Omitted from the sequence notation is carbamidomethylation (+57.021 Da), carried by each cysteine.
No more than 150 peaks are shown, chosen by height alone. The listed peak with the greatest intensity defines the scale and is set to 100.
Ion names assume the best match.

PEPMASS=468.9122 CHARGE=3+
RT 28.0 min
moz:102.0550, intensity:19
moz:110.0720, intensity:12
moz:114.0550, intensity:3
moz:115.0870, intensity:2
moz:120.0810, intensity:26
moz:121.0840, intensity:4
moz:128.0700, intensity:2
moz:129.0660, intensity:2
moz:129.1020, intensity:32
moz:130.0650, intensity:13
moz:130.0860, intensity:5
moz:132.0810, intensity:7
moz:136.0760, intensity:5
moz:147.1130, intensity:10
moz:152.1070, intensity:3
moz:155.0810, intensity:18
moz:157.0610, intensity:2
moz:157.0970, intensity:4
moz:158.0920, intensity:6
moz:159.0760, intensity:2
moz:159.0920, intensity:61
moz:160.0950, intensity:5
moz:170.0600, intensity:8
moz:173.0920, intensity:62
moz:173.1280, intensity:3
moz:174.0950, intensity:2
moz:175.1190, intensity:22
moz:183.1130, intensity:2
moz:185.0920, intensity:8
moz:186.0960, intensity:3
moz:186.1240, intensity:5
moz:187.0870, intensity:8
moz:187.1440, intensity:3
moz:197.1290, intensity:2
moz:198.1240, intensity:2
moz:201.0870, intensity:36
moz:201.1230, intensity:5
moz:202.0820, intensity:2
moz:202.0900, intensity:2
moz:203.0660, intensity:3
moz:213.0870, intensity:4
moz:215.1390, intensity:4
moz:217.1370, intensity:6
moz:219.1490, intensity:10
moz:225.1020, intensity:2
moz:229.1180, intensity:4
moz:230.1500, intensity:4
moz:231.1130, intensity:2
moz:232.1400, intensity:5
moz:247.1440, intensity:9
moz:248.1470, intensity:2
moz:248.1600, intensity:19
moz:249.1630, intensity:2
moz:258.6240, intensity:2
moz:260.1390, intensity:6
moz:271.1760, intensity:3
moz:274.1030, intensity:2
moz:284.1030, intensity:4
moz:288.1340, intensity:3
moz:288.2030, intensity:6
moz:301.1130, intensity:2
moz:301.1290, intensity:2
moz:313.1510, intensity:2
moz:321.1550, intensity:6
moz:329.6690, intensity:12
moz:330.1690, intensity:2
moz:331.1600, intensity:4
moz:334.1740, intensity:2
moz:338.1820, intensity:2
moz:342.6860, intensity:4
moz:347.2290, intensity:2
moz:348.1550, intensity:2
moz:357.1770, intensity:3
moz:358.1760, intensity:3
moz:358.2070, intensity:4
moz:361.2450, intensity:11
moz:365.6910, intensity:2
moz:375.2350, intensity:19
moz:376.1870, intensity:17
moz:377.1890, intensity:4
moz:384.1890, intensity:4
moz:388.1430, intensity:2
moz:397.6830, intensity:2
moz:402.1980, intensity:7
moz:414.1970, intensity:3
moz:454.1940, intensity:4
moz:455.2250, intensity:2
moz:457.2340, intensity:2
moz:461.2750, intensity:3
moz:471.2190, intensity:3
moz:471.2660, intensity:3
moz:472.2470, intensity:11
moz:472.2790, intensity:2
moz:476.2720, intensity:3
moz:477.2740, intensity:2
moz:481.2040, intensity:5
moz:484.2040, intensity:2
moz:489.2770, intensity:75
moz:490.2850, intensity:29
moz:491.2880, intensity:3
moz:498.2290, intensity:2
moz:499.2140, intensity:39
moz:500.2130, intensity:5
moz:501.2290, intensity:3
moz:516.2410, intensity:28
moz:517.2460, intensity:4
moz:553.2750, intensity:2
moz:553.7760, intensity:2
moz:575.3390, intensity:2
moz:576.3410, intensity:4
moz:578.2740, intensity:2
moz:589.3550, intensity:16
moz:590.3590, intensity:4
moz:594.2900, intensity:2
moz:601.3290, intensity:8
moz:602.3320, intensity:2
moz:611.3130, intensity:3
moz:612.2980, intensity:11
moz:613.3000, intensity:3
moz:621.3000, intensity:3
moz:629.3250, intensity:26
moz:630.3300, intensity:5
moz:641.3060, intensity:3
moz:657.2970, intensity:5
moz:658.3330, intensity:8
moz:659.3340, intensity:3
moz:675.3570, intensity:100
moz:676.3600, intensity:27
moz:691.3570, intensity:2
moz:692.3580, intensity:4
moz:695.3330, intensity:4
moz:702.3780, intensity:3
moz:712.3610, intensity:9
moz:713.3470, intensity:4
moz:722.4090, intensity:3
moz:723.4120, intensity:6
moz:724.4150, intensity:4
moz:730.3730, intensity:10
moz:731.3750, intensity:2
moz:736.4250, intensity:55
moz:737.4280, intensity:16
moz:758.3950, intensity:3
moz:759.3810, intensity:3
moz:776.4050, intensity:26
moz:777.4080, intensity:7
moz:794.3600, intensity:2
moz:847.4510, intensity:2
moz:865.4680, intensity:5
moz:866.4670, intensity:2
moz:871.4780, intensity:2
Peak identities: 675.3570 y5, 489.2770 y4, 159.0920 immonium W, 499.2140 b5-NH3, 490.2850 y4 13C, 516.2410 b5, 676.3600 y5 13C, 629.3250 b6, 776.4050 y6, 175.1190 y1, 375.2350 y3, 329.6690 y5-NH3²⁺, 612.2980 b6-NH3, 472.2470 y4-NH3, 730.3730 b7, 712.3610 b7-H2O, 658.3330 y5-NH3, 601.3290 a6, 777.4080 y6 13C, 402.1980 b4, 288.2030 y2, 260.1390 int TW-CO, 158.0920 y1-NH3, 500.2130 b5-NH3 13C, 630.3300 b6 13C, 201.1230 int SL, 160.0950 immonium W 13C, 384.1890 b4-H2O, 713.3470 b7-NH3, 517.2460 b5 13C, 215.1390 int LT, 331.1600 b3, 358.2070 y3-NH3, 173.1280 int SL-CO, 491.2880 y4 13C2, 187.1440 int LT-CO, 759.3810 y6-NH3, 203.0660 int SD, 414.1970 int DANL, 659.3340 y5-NH3 13C, 611.3130 b6-H2O, 271.1760 y2-NH3, 758.3950 y6-H2O, 471.2660 y4-H2O, 288.1340 int TW, 613.3000 b6-NH3 13C, 357.1770 b7-NH3²⁺, 702.3780 a7, 301.1130 int DAN, 498.2290 b5-H2O, 330.1690 y5-NH3²⁺ 13C, 365.6910 b7²⁺, 301.1290 int WN, 313.1510 b3-H2O, 198.1240 b2-H2O, 274.1030 int SDA, 258.6240 b5²⁺, 183.1130 int SL-H2O, 338.1820 y5²⁺, 388.1430 int SDAN, 602.3320 a6 13C, 731.3750 b7 13C, 202.0820 int NS, 197.1290 int LT-H2O, 871.4780 y7-H2O
Proposed peptide: KSDANLTWNSLR
How sure: very strong, 99%
Also possible: none found
Formula: C60H97N19O20
Calculated mass: 1403.7157 Da
Observed mass: 1403.715 Da
Order taken from the database: K1-D3

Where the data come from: The protein sample was treated with trypsin for digestion. Tandem mass spectra were obtained on Q Exactive HF-X.